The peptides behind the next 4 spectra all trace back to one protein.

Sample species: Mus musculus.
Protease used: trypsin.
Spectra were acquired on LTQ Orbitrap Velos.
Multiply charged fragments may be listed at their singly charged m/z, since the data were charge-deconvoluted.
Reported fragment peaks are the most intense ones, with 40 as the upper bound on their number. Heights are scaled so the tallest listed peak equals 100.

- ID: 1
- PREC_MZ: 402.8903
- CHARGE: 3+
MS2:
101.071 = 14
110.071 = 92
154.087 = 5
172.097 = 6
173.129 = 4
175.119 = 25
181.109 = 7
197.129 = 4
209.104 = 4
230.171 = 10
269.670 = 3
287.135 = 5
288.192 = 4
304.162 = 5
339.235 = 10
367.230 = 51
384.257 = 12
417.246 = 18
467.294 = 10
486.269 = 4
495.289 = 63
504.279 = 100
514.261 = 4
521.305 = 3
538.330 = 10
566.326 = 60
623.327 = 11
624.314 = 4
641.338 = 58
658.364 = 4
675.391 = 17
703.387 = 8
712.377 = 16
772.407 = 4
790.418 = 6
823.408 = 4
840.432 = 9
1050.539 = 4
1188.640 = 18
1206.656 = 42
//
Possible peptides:
- [+229.1629]-HQAHSLER (99%)
Fragment matches: 175.119 [y1] | 304.162 [y2] | 417.246 [y3] | 504.279 [y4] | 641.338 [y5] | 712.377 [y6] | 840.432 [y7] | 367.230 [b1] | 495.289 [b2] | 566.326 [b3] | 703.387 [b4] | 790.418 [b5] | 287.135 [y2-NH3] | 486.269 [y4-H2O] | 623.327 [y5-H2O] | 624.314 [y5-NH3] | 823.408 [y7-NH3] | 772.407 [b5-H2O] | 339.235 [a1] | 467.294 [a2] | 538.330 [a3] | 675.391 [a4] | 1206.656 [precursor] | 181.109 [int(AH-CO)] | 209.104 [int(AH)] | 101.071 [imm Q] | 110.071 [imm H] | 230.171 [intact tag]

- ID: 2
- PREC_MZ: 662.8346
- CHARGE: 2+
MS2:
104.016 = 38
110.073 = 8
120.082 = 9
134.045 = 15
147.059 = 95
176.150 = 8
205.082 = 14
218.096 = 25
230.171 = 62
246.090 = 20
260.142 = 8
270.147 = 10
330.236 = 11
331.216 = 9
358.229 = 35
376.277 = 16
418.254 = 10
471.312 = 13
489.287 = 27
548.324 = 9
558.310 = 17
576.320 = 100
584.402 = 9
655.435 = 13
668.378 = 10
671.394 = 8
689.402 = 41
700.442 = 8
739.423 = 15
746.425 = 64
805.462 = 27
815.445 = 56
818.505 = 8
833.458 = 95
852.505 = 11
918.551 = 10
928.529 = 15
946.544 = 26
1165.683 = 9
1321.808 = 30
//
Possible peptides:
- [+229.1629]-TSASIGSLC[+71.0371]AD (99%)
Fragment matches: 134.045 [y1] | 205.082 [y2] | 331.216 [b1] | 418.254 [b2] | 489.287 [b3] | 576.320 [b4] | 689.402 [b5] | 746.425 [b6] | 833.458 [b7] | 946.544 [b8] | 558.310 [b4-H2O] | 671.394 [b5-H2O] | 815.445 [b7-H2O] | 928.529 [b8-H2O] | 548.324 [a4] | 805.462 [a7] | 918.551 [a8] | 218.096 [int(C[+71.0371]A-CO)] | 246.090 [int(C[+71.0371]A)] | 230.171 [intact tag]

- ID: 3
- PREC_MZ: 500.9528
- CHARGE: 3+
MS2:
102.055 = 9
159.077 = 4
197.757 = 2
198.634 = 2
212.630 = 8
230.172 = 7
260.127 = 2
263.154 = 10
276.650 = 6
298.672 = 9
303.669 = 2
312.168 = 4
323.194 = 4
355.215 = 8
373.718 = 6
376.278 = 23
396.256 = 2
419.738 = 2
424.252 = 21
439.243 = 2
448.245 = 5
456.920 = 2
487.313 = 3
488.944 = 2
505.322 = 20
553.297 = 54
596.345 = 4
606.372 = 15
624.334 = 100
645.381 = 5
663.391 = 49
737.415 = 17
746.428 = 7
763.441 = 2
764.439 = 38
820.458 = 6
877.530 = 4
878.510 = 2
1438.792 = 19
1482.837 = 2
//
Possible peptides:
- [+229.1629]-GHEALTGTEK[+229.1629] (99%)
Fragment matches: 376.278 [y1] | 505.322 [y2] | 606.372 [y3] | 663.391 [y4] | 764.439 [y5] | 877.530 [y6] | 424.252 [b2] | 212.630 [b2++] | 553.297 [b3] | 624.334 [b4] | 737.415 [b5] | 419.738 [b6++] | 448.245 [b7++] | 487.313 [y2-H2O] | 645.381 [y4-H2O] | 323.194 [y4-H2O++] | 746.428 [y5-H2O] | 373.718 [y5-H2O++] | 303.669 [b4-H2O++] | 820.458 [b6-H2O] | 439.243 [b7-H2O++] | 396.256 [a2] | 159.077 [int(TG)] | 260.127 [int(TGT)] | 102.055 [imm E] | 230.172 [intact tag]

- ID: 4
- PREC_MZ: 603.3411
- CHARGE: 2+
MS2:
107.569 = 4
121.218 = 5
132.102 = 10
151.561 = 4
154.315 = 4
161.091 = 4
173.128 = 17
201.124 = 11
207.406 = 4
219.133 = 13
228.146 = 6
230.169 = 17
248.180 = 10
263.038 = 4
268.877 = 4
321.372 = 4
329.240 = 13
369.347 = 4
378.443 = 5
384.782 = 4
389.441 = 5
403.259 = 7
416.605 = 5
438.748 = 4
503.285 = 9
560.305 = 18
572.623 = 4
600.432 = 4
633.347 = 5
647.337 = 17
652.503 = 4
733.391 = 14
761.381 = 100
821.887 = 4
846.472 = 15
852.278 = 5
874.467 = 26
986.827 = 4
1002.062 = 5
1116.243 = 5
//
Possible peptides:
- [+229.1629]-VC[+71.0371]GSNLLSI (99%)
Fragment matches: 132.102 [y1] | 219.133 [y2] | 329.240 [b1] | 503.285 [b2] | 560.305 [b3] | 647.337 [b4] | 761.381 [b5] | 874.467 [b6] | 201.124 [y2-H2O] | 733.391 [a5] | 846.472 [a6] | 230.169 [intact tag]

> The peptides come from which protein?
Myelin proteolipid protein (Plp1, P60202).

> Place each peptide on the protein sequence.
GHEALTGTEK (36-45), HQAHSLER (130-137), TSASIGSLCAD (193-203), VCGSNLLSI (219-227).

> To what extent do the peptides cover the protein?
Coverage by residue: 38 of 277 (14%).